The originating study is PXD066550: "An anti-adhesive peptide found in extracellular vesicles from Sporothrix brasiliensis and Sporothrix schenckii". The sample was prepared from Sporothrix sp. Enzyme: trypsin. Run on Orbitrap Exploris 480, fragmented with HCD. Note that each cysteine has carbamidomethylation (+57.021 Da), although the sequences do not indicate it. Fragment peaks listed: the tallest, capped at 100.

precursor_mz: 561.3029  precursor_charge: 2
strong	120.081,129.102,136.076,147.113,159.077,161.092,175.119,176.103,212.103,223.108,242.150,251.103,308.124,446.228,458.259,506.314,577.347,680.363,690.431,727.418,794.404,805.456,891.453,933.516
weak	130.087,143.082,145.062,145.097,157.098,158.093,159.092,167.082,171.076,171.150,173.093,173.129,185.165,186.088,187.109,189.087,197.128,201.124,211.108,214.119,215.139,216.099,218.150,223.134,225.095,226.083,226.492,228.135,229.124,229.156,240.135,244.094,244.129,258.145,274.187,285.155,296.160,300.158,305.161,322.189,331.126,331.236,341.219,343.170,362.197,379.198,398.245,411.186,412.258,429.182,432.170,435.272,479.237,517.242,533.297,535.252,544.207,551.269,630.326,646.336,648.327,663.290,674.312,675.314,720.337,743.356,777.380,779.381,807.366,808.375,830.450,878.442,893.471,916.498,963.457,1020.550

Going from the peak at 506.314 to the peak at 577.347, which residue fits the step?
The match is alanine (A): gap 71.033, residue mass 71.037.

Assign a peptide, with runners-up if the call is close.
TSQDLAALFR
Probability: 99%
Could also be: none

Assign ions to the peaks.
m/z 175.119: y1+ +R
m/z 322.189: y2+ +F
m/z 435.272: y3+ +L
m/z 506.314: y4+ +A
m/z 577.347: y5+ +A
m/z 690.431: y6+ +L
m/z 805.456: y7+ +D
m/z 933.516: y8+ +Q
m/z 1020.550: y9+ +S
m/z 189.087: b2+ +TS
m/z 432.170: b4+ +QD
m/z 158.093: y1-NH3+
m/z 305.161: y2-NH3+
m/z 916.498: y8-NH3+
m/z 458.259: y8-H2O++
m/z 171.076: b2-H2O+
m/z 161.092: a2+
m/z 300.158: int(DLA)
m/z 331.126: int(SQD)
m/z 120.081: imm F

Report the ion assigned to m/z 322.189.
Ion: y2+. m/z: 322.189. Corresponds to the last 2 residues (FR), charge 1+.